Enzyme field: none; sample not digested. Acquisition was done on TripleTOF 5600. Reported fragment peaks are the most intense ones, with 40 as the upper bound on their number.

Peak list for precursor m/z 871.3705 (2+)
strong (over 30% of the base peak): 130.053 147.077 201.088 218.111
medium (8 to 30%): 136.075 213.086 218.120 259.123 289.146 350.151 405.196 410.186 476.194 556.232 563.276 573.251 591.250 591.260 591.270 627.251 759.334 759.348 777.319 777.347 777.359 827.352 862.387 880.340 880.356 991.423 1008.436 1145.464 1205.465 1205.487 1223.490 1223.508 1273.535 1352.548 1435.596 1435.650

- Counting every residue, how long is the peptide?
  A total of 15 residues.

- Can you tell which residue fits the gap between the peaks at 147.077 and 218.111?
  The match is alanine (A): gap 71.034, residue mass 71.037.

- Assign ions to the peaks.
  136.075 Imm-Y | 147.077 y1 | 201.088 y2-NH3 | 218.111 y2 | 289.146 y3 | 350.151 int YW | 410.186 b4-H2O | 573.251 b5-H2O | 591.260 b5 | 759.334 b6-H2O | 777.347 b6 | 862.387 y8 | 880.340 b7 | 1205.487 b10-H2O | 1223.490 b10 | 1352.548 b11 | 1435.596 b12-H2O

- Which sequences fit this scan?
  WGPSYWCQNTETAAQ
Conf.: 0.99
Other contenders: n/a

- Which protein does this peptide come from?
  Prosaposin (PSAP, P07602), residues 497 to 511.

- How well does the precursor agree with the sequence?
  Theory gives m/z 871.3674; the error is then +3.6 ppm.

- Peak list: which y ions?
  y1, y2, y3 and y8.

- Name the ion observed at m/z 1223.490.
  Peak at m/z 1223.490, assigned b10: the first 10 residues (WGPSYWCQNT), charge 1+.